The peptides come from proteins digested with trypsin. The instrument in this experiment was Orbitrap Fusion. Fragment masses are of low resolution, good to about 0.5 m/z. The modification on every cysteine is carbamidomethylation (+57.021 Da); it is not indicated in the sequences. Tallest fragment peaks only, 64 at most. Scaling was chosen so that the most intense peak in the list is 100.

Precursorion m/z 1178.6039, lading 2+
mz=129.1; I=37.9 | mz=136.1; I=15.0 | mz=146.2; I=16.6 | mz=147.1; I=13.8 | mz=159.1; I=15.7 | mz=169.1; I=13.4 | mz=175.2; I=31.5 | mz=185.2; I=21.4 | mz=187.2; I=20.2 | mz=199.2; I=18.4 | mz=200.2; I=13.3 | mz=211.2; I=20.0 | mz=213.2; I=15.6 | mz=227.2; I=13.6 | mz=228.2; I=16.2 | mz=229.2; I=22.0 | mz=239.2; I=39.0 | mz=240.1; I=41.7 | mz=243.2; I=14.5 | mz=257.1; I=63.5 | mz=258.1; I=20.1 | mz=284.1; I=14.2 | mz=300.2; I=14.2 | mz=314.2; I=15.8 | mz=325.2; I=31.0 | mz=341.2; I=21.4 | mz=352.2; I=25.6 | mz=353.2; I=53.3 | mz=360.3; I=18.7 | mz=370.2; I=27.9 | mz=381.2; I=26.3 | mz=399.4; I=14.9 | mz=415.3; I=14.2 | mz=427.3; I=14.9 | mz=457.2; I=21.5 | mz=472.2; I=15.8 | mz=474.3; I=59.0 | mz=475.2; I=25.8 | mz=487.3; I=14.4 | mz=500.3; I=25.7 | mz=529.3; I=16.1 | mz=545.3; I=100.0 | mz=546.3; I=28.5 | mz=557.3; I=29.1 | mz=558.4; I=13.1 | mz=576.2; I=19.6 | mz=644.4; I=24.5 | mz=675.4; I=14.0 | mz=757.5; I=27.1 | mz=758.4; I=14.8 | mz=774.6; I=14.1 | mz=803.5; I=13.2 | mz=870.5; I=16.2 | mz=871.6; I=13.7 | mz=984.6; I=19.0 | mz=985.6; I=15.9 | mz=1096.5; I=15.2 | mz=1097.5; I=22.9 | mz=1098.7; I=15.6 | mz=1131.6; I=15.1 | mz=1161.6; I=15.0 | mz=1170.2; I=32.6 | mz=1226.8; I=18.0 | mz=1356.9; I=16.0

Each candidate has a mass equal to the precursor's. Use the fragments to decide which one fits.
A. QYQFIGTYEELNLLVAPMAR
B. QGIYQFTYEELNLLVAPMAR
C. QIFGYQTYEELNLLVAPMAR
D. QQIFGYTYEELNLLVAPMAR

Best fit: D
The b and y ion matches total 9 for A, 9 for B, 9 for C and 11 for D.

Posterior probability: 99%
Fragment ions: immonium Y 136.1, y1 175.2, y2-H2O 228.2, a2 or y2-NH3 229.2, b2-H2O 239.2, b2-NH3 240.1, b2 257.1, b3-H2O 352.2, b3-NH3 353.2, b3 370.2, y4-NH3 457.2, y4 474.3, y4 isotope 475.2, b4-NH3 500.3, y5 545.3, b5-NH3 557.3, b5-NH3 isotope 558.4, y6 644.4, y7 757.5, y7 isotope 758.4, y8 870.5, y9 984.6, y10 1097.5, y10 isotope 1098.7, y11 1226.8